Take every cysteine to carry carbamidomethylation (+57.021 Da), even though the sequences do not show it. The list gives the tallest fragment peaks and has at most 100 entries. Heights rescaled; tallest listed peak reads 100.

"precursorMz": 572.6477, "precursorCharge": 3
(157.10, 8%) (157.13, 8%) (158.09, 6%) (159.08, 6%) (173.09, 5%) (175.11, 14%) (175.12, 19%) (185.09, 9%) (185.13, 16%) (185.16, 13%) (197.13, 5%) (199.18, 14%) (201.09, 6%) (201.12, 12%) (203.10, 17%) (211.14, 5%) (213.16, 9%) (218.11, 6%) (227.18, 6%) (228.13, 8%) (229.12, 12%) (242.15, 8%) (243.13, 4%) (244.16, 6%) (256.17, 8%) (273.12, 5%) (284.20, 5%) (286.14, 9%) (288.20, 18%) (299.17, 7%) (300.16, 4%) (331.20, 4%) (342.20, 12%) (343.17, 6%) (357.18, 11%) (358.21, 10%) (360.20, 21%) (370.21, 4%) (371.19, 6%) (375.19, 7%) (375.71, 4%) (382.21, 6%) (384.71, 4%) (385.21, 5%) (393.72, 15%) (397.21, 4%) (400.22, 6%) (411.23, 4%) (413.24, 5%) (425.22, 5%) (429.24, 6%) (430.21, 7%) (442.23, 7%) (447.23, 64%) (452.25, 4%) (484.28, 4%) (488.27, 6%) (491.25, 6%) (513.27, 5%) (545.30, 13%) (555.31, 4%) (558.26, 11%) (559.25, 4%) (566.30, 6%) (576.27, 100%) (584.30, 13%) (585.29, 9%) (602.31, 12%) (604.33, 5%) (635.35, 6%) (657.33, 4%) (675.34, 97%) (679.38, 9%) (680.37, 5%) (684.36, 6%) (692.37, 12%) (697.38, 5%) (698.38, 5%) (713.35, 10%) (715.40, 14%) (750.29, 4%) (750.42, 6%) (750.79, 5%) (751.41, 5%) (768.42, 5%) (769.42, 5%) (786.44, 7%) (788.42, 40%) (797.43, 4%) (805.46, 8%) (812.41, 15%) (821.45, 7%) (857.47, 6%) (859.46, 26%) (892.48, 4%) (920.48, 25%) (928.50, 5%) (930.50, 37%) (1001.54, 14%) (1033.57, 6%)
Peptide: TTTAINLAAALVESGQR - high
Mods: none; Molecular formula: C72H126N22O26; Monoisotopic mass: 1714.9214 Da; Precursor error: -0.1 ppm; Explained intensity: 65%; Taxon: Ruegeria pomeroyi; Precursor neutral mass: 1714.921 Da; Order taken from the database: T3-A4, G15-Q16
Fragment matches:
y5: 576.27
y6: 675.34
y4: 447.23
y7: 788.42
y9: 930.50
y8: 859.46
y3: 360.20
y1: 175.12
b2: 203.10
internal AI: 185.13
y10: 1001.54
b7: 715.40
a2: 175.11
internal LV-CO: 185.16
b6-H2O: 584.30
internal LVE: 342.20
b6: 602.31
internal VE-CO: 201.12
internal VE: 229.12
y5-H2O: 558.26
b4-H2O: 357.18
b2-H2O: 185.09
b3-H2O: 286.14
internal LV: 213.16
internal IN: 228.13
internal AI-CO: 157.13
internal LAA: 256.17
b8: 786.44
internal AIN: 299.17
y4-NH3: 430.21
b4: 375.19
internal TAIN: 400.22
b9: 857.47
y1-NH3: 158.09
b5: 488.27
internal TA: 173.09
internal SGQ: 273.12
internal ALV: 284.20
b10: 928.50
internal ALVE: 413.24
b7-H2O: 697.38
b8-H2O: 768.42
y6-H2O: 657.33
internal NLAA: 370.21
y5-NH3: 559.25
Likely co-fragmented peptide: GALEAAAEVLAAG, 2+, precursor 571.81. Ions: y3 218.11, b3 242.15, y4 331.20, b4 371.19, b5 442.23, b8 713.35, b9 812.41

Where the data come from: The study's record names Alteromonas macleodii and Ruegeria pomeroyi DSS-3. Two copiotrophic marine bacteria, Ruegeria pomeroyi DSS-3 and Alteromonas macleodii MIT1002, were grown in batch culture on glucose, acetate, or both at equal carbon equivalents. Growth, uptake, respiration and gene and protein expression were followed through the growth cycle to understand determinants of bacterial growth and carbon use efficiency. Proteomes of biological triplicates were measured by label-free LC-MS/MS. Experimental condition: strain: DSS-3; material: cells; medium: acetate. Cleavage enzyme: trypsin. Data acquired on Orbitrap Fusion.